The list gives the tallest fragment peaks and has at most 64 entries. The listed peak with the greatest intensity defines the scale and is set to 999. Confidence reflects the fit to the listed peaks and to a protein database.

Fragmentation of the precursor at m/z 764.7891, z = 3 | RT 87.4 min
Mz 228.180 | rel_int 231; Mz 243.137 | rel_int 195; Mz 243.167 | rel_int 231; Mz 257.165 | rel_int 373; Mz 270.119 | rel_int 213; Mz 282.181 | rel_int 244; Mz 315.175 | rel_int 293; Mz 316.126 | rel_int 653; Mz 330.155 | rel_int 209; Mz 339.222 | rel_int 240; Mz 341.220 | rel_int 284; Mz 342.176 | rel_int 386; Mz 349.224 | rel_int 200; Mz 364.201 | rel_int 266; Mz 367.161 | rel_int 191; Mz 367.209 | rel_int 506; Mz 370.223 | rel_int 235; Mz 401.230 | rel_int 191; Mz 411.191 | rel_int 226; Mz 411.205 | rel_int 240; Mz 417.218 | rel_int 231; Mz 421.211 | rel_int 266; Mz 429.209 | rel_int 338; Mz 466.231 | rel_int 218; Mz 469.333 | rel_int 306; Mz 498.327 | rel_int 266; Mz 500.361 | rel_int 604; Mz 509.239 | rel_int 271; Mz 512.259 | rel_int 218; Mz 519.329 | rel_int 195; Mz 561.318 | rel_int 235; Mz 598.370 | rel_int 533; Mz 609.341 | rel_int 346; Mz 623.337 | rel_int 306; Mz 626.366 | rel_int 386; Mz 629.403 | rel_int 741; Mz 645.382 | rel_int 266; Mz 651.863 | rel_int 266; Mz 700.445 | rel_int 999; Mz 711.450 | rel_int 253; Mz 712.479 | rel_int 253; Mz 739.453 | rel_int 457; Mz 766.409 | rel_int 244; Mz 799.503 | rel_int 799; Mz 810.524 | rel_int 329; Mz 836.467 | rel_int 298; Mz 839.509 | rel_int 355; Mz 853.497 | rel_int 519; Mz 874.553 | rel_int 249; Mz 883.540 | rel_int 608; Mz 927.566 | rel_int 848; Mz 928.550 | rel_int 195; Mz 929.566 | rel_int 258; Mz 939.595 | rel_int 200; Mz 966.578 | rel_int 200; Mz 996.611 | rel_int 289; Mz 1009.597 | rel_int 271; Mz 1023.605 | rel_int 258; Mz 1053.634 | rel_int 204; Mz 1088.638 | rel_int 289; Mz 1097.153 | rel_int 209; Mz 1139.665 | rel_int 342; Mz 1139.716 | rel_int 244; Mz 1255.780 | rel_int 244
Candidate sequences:
- VSNNLLELRNLVQVAELIVR	very strong, 99%
Molecular formula: C101H178N30O30
Mass error: +5.6 ppm
Intensity explained: 33%
Bonds covered: 10 of 19
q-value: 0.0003
Neutral mass: 2291.345 Da
Stretches of unproven order: L5-N10, L11-V12, L17-R20
Fragment ions: y2-NH3 = 257.165, int(SNN) = 316.126, int(NLL) = 341.220, y4 = 500.361, y5 = 629.403, y6 = 700.445, y7 = 799.503, y8 = 927.566, y16++ = 939.595, y17++ = 996.611, y9-NH3 = 1009.597, y18++ = 1053.634, y19-NH3++ = 1088.638, y19++ = 1097.153, y10 = 1139.716

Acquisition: Digestion: trypsin.